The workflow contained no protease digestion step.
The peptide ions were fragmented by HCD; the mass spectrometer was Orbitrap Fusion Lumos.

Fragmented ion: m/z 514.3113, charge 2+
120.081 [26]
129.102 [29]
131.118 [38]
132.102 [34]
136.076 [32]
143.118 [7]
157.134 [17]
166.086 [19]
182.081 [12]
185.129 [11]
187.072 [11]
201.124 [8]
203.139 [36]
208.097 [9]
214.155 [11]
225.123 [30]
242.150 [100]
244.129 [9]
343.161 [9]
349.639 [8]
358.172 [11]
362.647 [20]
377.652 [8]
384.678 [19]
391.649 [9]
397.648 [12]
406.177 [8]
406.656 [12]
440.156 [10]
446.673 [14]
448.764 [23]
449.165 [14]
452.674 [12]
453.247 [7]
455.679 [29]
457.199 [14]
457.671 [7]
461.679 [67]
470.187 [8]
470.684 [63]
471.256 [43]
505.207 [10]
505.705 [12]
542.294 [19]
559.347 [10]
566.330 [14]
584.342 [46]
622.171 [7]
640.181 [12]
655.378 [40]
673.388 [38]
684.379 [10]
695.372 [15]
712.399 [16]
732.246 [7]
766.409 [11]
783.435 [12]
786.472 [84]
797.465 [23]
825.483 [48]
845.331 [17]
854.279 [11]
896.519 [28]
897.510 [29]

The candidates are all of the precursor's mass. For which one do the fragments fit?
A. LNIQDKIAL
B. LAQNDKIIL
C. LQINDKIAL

C: LQINDKIAL. Compare the matched b and y ions: 7 for A, 5 for B and 10 for C.

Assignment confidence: confident
Ion assignments: {"y1": 132.102, "y2": 203.139, "y5": 559.347, "y6": 673.388, "y7": 786.472, "b2": 242.150, "b6": 712.399, "b7": 825.483, "b8": 896.519, "b8²⁺": 448.764, "y2-H2O": 185.129, "y6-H2O": 655.378, "y8-NH3": 897.510, "b2-NH3": 225.123, "b6-NH3": 695.372, "a2": 214.155, "internal IND": 343.161, "internal NDK": 358.172, "internal INDK": 471.256}